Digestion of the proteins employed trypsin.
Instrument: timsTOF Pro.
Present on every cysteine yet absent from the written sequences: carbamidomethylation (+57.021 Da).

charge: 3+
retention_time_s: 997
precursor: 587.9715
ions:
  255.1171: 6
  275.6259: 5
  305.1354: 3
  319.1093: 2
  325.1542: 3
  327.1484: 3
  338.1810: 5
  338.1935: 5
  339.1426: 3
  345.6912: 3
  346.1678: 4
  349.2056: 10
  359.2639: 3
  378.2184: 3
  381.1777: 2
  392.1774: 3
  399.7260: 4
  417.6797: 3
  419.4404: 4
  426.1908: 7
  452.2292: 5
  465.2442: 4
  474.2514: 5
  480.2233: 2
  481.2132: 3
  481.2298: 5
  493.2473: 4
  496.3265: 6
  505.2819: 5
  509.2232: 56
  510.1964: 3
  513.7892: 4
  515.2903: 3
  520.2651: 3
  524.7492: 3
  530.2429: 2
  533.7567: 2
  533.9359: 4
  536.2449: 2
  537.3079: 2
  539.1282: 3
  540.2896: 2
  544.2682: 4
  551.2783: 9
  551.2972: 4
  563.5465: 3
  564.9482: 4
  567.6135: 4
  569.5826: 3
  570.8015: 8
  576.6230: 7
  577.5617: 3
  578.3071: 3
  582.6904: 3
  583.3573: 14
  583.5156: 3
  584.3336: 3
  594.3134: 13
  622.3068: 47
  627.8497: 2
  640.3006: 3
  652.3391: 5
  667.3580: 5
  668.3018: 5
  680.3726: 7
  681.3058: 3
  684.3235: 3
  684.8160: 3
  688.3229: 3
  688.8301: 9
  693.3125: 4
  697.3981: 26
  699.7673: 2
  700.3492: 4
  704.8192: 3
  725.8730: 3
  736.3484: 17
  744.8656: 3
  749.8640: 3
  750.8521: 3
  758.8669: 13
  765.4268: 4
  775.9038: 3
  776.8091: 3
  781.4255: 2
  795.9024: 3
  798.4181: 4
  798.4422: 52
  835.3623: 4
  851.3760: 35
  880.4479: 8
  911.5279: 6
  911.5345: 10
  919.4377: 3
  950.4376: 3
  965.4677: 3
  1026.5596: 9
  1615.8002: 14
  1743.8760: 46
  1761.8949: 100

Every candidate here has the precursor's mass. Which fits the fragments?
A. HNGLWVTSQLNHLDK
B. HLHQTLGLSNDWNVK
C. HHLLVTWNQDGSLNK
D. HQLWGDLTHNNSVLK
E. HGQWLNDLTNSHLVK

E
Matched b and y ions by option: 1 for A, 3 for B, 1 for C, 4 for D and 19 for E.

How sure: 99%
Interpreted peaks:
| m/z | ion |
|---|---|
| 255.1171 | b(4) 2+ |
| 305.1354 | b(3)-H2O |
| 338.1810 | internal SHL |
| 339.1426 | internal NSH |
| 349.2056 | y(6) 2+ |
| 359.2639 | y(3) |
| 399.7260 | y(7) 2+ |
| 417.6797 | b(7)-NH3 2+ |
| 426.1908 | b(7) 2+ |
| 481.2298 | a(4) |
| 496.3265 | y(4) |
| 509.2232 | b(4) |
| 513.7892 | y(9) 2+ |
| 524.7492 | b(9)-NH3 2+ |
| 570.8015 | y(10) 2+ |
| 583.3573 | y(5) |
| 594.3134 | a(5) |
| 622.3068 | b(5) |
| 680.3726 | y(6)-NH3 |
| 693.3125 | b(12)-H2O 2+ |
| 697.3981 | y(6) |
| 736.3484 | b(6) |
| 749.8640 | b(13)-H2O 2+ |
| 758.8669 | b(13) 2+ |
| 775.9038 | y(13)-NH3 2+ |
| 781.4255 | y(7)-NH3 |
| 798.4422 | y(7) |
| 851.3760 | b(7) |
| 911.5279 | y(8) |
| 1026.5596 | y(9) |
| 1615.8002 | b(14) |
| 1761.8949 | prec |